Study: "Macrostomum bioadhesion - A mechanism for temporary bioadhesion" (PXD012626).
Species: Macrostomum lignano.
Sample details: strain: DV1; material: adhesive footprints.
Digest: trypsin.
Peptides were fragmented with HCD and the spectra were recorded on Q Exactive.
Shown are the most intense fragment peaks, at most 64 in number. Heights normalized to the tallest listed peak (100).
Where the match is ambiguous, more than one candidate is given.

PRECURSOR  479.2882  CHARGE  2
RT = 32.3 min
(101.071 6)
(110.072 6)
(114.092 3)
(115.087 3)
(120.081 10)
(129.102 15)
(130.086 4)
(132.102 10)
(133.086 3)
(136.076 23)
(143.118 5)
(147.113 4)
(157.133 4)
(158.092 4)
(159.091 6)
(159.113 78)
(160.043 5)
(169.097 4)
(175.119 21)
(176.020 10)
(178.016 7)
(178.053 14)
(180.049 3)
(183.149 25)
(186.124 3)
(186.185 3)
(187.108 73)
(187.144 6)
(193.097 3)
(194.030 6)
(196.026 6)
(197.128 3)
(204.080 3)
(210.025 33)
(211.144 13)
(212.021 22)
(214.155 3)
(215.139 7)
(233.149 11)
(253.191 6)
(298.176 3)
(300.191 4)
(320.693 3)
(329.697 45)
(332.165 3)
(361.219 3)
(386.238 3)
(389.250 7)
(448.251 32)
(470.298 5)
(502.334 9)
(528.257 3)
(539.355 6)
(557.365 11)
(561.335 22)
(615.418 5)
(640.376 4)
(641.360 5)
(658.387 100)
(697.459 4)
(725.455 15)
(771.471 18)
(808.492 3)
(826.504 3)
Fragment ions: y1 175.119, y3 361.219, y4 448.251, y5 561.335, y6 658.387, y6(2+) 329.697, y7 771.471, y7(2+) 386.238, b2 187.108, b3 300.191, y1-NH3 158.092, y6-H2O 640.376, y6-NH3 641.360, y6-H2O(2+) 320.693, b2-H2O 169.097, a2 159.113, int LP-CO 183.149, int LP 211.144, int PLS 298.176
What it could be:
1) SVLPLSSVR [0.99]
Calculated monoisotopic mass: 956.5655 Da
Share of listed intensity explained: 58%
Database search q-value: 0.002
Measured neutral mass: 956.562 Da
Order not shown by the fragments: S1-V2, S7-V8